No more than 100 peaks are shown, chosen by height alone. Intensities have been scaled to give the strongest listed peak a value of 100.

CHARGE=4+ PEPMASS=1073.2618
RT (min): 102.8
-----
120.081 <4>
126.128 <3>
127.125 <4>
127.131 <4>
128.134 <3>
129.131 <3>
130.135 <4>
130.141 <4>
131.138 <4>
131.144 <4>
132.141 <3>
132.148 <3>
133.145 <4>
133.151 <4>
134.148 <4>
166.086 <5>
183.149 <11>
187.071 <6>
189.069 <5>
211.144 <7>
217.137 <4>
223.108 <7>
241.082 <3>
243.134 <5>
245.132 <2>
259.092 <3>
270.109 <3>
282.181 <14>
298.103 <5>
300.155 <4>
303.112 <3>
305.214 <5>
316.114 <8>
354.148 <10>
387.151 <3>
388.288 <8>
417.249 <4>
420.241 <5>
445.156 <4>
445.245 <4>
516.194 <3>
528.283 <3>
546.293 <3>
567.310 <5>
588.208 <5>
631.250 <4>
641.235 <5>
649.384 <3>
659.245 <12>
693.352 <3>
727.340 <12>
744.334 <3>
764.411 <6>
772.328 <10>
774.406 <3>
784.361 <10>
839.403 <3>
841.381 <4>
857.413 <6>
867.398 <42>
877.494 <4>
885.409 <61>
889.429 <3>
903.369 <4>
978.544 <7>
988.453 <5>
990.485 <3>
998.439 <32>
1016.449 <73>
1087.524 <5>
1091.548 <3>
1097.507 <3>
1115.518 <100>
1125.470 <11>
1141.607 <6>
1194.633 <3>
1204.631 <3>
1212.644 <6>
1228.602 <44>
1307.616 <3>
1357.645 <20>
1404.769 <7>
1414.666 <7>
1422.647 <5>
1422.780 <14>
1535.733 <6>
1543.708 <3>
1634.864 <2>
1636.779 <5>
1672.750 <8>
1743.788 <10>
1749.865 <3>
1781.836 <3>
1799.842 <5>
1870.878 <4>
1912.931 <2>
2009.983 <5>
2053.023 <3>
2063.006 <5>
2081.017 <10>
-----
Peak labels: 166.086 = y(1) +F, 223.108 = y(2) +G, 354.148 = y(3) +M, 1125.470 = y(11), 420.241 = b(1) +[+304.2071]-D, 567.310 = b(2) +F, 727.340 = b(3) +C[+57.0215], 784.361 = b(4) +G, 885.409 = b(5) +T, 1016.449 = b(6) +M, 1115.518 = b(7) +V, 1228.602 = b(8) +I, 1357.645 = b(9) +E, 1414.666 = b(10) +G, 1543.708 = b(11) +E, 1672.750 = b(12) +E, 1743.788 = b(13) +A, 1870.878 = y(15)-H2O, 867.398 = b(5)-H2O, 998.439 = b(6)-H2O, 1097.507 = b(7)-H2O, 857.413 = a(5), 988.453 = a(6), 1087.524 = a(7), 183.149 = internal PI-CO, 187.071 = internal EG, 189.069 = internal MG, 211.144 = internal PI, 217.137 = internal IM-CO, 241.082 = internal EE-H2O, 243.134 = internal IE, 245.132 = internal IM, 259.092 = internal EE, 270.109 = internal PDG, 282.181 = internal API, 298.103 = internal EGE-H2O, 300.155 = internal IEG, 303.112 = internal C[+57.0215]AA, 316.114 = internal EGE, 387.151 = internal GEEA, 445.156 = internal EGEE, 445.245 = internal TMVI, 546.293 = internal PIAYT, 588.208 = internal PDGSC[+57.0215]A, 649.384 = internal DTK[+304.2071], 764.411 = internal DDTK[+304.2071], 120.081 = imm F, 305.214 = tag ion, 126.128 = reporter ion, 127.125 = reporter ion, 127.131 = reporter ion, 128.134 = reporter ion, 129.131 = reporter ion, 130.135 = reporter ion, 130.141 = reporter ion, 131.138 = reporter ion, 131.144 = reporter ion, 132.141 = reporter ion, 132.148 = reporter ion, 133.145 = reporter ion, 133.151 = reporter ion, 134.148 = reporter ion
Sequence: [+304.2071]-DFC[+57.0215]GTMVIEGEEAPIAYTLDDTK[+304.2071]PDGSC[+57.0215]AAIMGF
ID confidence: 0.99
Alternative assignments: none found
Precursor mass error: +0.2 ppm
Matched intensity: 78%
Protein match: Amine oxidase [flavin-containing] B (Maob, P19643)
Protein positions: 310-343
Stretches of unproven order: P14-K23, P24-I31

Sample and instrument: Organism of origin: Rattus norvegicus. Recorded for this sample: material: hippocampus; time: young adult (8 weeks old at start); tmt mix: ethanol gavage and water gavage rats; fraction: 18. Enzymatic digestion was performed using trypsin. The measurements were made on Q Exactive HF.